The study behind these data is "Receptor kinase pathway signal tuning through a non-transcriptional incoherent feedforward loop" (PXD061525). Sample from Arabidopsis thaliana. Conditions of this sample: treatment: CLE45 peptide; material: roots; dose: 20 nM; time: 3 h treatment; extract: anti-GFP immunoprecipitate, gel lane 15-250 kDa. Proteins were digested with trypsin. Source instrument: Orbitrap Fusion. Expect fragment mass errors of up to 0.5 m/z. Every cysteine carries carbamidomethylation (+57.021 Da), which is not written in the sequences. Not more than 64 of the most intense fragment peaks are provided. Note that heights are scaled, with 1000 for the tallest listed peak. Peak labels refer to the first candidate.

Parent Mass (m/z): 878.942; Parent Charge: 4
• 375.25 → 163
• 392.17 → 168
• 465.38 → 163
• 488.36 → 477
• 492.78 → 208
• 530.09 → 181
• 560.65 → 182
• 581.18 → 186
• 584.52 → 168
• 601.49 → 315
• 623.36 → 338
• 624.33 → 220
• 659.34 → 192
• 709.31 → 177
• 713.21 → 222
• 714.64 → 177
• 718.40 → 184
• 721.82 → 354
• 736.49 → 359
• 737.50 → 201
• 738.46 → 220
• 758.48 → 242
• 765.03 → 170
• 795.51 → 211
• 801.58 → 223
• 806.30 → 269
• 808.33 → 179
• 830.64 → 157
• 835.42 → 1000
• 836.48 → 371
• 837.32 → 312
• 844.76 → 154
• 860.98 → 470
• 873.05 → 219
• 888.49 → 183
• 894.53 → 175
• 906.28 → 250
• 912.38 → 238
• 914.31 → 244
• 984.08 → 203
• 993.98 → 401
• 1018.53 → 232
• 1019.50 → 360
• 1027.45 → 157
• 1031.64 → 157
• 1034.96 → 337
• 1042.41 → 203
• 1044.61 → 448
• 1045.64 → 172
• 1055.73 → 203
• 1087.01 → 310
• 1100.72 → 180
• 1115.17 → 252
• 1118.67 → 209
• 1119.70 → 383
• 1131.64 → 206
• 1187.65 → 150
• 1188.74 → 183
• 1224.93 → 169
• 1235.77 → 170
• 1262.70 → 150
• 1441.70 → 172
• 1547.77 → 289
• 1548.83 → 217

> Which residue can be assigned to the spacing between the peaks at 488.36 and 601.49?
The interval measures 113.13 and matches leucine or isoleucine (L/I), residue mass 113.08.

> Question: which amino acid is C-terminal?
Arginine, i.e. R.

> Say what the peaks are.
m/z 375.25: y3
m/z 488.36: y4
m/z 601.49: y5
m/z 714.64: y6
m/z 801.58: y7
m/z 1031.64: y9
m/z 1118.67: y10
m/z 1547.77: y14
m/z 1262.70: y22^2+
m/z 623.36: b6
m/z 736.49: b7
m/z 835.42: b8
m/z 1235.77: b12
m/z 1100.72: y10-H2O
m/z 718.40: b7-H2O
m/z 737.50: b7 isotope
m/z 836.48: b8 isotope
m/z 1548.83: y14 isotope

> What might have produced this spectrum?
HVEEAGIVPGM[+15.9949]VEEFVIIGENESDDSLLLSLR 0.99

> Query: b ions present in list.
b6, b7, b8 and b12.

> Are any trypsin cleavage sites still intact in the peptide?
None.

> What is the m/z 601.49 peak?
m/z 601.49 is labelled y5, which refers to the last 5 residues (LLSLR), charge 1+.

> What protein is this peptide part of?
Small ribosomal subunit protein bS1c (RPS1, Q93VC7), residues 138 to 169 (other genes whose proteins hold it: 2).